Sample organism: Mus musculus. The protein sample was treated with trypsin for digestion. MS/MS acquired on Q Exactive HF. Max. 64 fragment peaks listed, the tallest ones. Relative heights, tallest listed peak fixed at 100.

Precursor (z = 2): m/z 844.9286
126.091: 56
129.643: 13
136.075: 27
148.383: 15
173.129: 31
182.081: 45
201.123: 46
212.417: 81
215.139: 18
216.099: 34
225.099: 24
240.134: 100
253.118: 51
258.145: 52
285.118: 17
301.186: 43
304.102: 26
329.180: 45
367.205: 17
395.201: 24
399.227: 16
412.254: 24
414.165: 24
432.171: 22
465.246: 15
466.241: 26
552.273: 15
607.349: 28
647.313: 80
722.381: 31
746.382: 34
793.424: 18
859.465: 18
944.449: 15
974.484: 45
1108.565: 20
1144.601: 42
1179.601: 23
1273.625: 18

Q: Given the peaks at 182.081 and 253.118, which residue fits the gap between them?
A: The two peaks differ by 71.037; this matches alanine (A), residue mass 71.037.

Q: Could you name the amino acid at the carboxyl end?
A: Tyrosine (Y)

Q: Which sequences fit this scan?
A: ISGASEK[Acetyl]DIVHSGLAY (99%)

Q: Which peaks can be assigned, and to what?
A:
ion	m/z
y1	182.081
y2	253.118
y6	647.313
y7	746.382
y8	859.465
y9	974.484
y10	1144.601
y11	1273.625
b2	201.123
b3	258.145
b4	329.180
b11	1179.601
b3-H2O	240.134
a2	173.129
a4	301.186
internal SGA	216.099
internal HS	225.099
internal HSGL	395.201
internal DIVH	465.246
immonium K(ac)-NH3	126.091
immonium Y	136.075

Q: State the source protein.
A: Glutamate dehydrogenase 1, mitochondrial (Glud1, P26443), residues 497 to 512.

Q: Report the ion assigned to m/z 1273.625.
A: Peak at m/z 1273.625, assigned y11: the last 11 residues (EKDIVHSGLAY), charge 1+.

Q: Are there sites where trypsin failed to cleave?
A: None present.